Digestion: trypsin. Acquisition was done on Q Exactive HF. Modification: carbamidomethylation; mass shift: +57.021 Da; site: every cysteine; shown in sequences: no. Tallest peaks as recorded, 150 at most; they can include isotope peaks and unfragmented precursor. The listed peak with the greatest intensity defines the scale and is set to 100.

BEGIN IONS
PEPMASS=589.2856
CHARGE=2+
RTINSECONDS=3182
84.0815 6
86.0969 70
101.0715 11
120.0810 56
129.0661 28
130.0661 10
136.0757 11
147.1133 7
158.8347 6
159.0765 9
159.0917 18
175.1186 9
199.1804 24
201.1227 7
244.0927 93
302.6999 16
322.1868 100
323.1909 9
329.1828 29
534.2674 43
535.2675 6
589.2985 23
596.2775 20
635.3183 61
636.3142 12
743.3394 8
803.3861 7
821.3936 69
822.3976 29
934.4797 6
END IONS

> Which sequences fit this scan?
GADLWTPDFR
Match confidence: very high

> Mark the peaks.
86.10: Imm-L/I, 101.07: a2, 120.08: Imm-F, 129.07: b2, 159.09: Imm-W, 175.12: y1, 244.09: b3, 322.19: y2, 323.19: y2 iso1, 534.27: y4, 535.27: y4 iso1, 635.32: y5, 803.39: y6-18, 821.39: y6, 822.40: y6 iso1, 934.48: y7

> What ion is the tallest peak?
m/z 322.1868 is due to y2, that is, the last 2 residues (FR), charge 1+.

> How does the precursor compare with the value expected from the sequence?
The calculated m/z is 589.2855, so the error is +0.2 ppm.